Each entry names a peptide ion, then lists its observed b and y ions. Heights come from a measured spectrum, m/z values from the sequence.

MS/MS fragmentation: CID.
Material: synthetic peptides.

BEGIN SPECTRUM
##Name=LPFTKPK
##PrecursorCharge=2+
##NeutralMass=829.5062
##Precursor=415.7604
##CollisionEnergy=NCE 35
MZ INTENSITY annotation
211.144 80 b2+
244.166 20 y2+
310.692 110 y5++
358.213 40 b3+
359.218 999 y6++
372.261 30 y3+
473.308 80 y4+
587.355 20 b5+
620.377 270 y5+
717.429 100 y6+
END SPECTRUM

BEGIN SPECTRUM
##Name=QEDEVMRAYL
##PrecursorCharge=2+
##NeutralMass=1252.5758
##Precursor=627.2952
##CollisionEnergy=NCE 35
MZ INTENSITY annotation
258.108 30 b2+
295.165 120 y2+
366.202 20 y3+
373.135 20 b3+
441.231 10 y7++
444.698 10 b7++
480.216 70 b8++
498.745 10 y8++
502.178 20 b4+
522.303 110 y4+
561.748 999 b9++
563.266 20 y9++
601.246 50 b5+
653.344 160 y5+
732.287 30 b6+
752.412 80 y6+
881.455 20 y7+
888.388 30 b7+
959.425 70 b8+
996.482 60 y8+
1122.488 20 b9+
END SPECTRUM

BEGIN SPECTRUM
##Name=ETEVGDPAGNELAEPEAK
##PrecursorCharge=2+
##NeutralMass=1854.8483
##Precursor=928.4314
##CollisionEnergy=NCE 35
MZ INTENSITY annotation
347.193 40 y3+
360.140 40 b3+
444.245 599 y4+
459.209 40 b4+
516.230 40 b5+
529.262 40 y10++
573.288 200 y5+
613.307 160 y12++
631.257 140 b6+
644.325 120 y6+
670.820 100 y13++
699.331 40 y14++
728.310 40 b7+
748.865 160 y15++
757.409 200 y7+
799.347 160 b8+
813.386 360 y16++
856.368 100 b9+
863.910 779 y17++
886.452 120 y8+
970.411 20 b10+
1000.495 40 y9+
1057.516 320 y10+
1099.454 60 b11+
1128.553 40 y11+
1212.538 120 b12+
1225.606 999 y12+
1283.575 120 b13+
1340.633 120 y13+
1397.654 440 y14+
1412.618 699 b14+
1496.723 80 y15+
1638.713 40 b16+
1709.750 40 b17+
END SPECTRUM

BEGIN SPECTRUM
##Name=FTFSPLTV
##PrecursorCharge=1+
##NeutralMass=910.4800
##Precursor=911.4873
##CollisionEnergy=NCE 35
MZ INTENSITY annotation
332.218 11 y3+
429.271 999 y4+
483.224 129 b4+
516.303 258 y5+
580.277 54 b5+
663.371 236 y6+
693.361 430 b6+
794.408 945 b7+
END SPECTRUM

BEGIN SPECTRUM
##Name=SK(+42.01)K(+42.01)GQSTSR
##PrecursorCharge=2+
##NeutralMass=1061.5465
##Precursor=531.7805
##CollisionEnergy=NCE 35
MZ INTENSITY annotation
175.119 40 y1+
225.619 20 y4++
258.145 420 b2+
262.151 150 y2+
318.159 20 y6++
363.199 100 y3+
401.209 30 b7++
403.212 90 y7++
428.250 519 b3+
444.725 40 b8++
450.231 410 y4+
485.272 60 b4+
488.265 120 y8++
578.289 90 y5+
613.330 100 b5+
635.311 929 y6+
700.362 60 b6+
801.410 30 b7+
805.416 999 y7+
888.442 20 b8+
END SPECTRUM

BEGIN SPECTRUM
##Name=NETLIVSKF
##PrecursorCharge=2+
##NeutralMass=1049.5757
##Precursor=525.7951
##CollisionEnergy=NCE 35
MZ INTENSITY annotation
166.086 310 y1+
244.093 300 b2+
294.181 120 y2+
345.140 100 b3+
381.213 330 y3+
443.256 819 b8++
458.225 150 b4+
468.774 10 y8++
480.282 410 y4+
571.309 420 b5+
593.366 420 y5+
670.377 470 b6+
706.450 230 y6+
757.409 250 b7+
807.497 589 y7+
885.504 999 b8+
END SPECTRUM

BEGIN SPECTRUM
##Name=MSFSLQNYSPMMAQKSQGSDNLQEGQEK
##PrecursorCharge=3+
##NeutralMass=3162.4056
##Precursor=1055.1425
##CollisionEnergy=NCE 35
MZ INTENSITY annotation
366.148 20 b3+
461.235 70 y4+
530.749 20 y9++
566.264 20 b5+
574.265 20 y10++
590.278 70 y5+
666.805 10 y12++
694.323 40 b6+
710.321 30 y13++
718.337 60 y6+
774.368 170 y14++
808.366 50 b7+
831.421 90 y7+
838.398 80 y15++
872.896 20 b15++
873.916 280 y16++
916.412 30 b16++
939.437 160 y17++
945.464 140 y8+
971.429 180 b8+
980.442 80 b17++
1004.957 100 y18++
1096.999 999 y20++
1109.982 30 b20++
1147.523 70 y10+
1155.514 20 b10+
1167.003 30 b21++
1178.531 480 y21++
1204.544 160 y11+
1223.545 50 b22++
1235.552 739 y22++
1286.554 30 b11+
1287.575 70 b23++
1299.582 599 y23++
1332.603 30 y12+
1352.096 50 b24++
1356.124 240 y24++
1380.607 20 b25++
1399.640 260 y25++
1417.595 40 b12+
1419.635 100 y13+
1444.636 20 b26++
1473.174 40 y26++
1488.632 40 b13+
1509.157 30 b27++
1516.690 40 y27++
1547.730 20 y14+
1616.691 30 b14+
END SPECTRUM

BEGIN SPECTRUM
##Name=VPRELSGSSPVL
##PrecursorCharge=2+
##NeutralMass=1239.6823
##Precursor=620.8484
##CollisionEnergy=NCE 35
MZ INTENSITY annotation
197.128 60 b2+
231.170 10 y2+
328.223 340 y3+
353.230 20 b3+
415.255 90 y4+
457.241 20 b9++
482.272 30 b4+
502.287 10 y5+
505.767 370 b10++
522.788 30 y10++
555.301 999 b11++
559.309 20 y6+
571.314 100 y11++
595.356 100 b5+
646.341 60 y7+
682.388 60 b6+
739.410 40 b7+
826.442 180 b8+
888.467 20 y9+
913.474 529 b9+
1010.527 40 b10+
1044.568 20 y10+
1109.595 40 b11+
END SPECTRUM

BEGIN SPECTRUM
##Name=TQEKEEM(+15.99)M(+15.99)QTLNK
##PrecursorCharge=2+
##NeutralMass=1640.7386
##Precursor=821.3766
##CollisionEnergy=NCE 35
MZ INTENSITY annotation
261.156 400 y2+
359.156 400 b3+
374.240 200 y3+
475.287 400 y4+
603.346 400 y5+
616.294 599 b5+
634.760 200 b10++
642.302 599 y10++
706.823 999 y11++
745.336 599 b6+
748.324 599 b12++
750.381 200 y6+
892.372 200 b7+
897.417 400 y7+
1026.459 599 y8+
1155.502 999 y9+
1167.466 400 b9+
1268.513 400 b10+
1283.597 200 y10+
1381.597 599 b11+
1412.640 200 y11+
1495.640 200 b12+
END SPECTRUM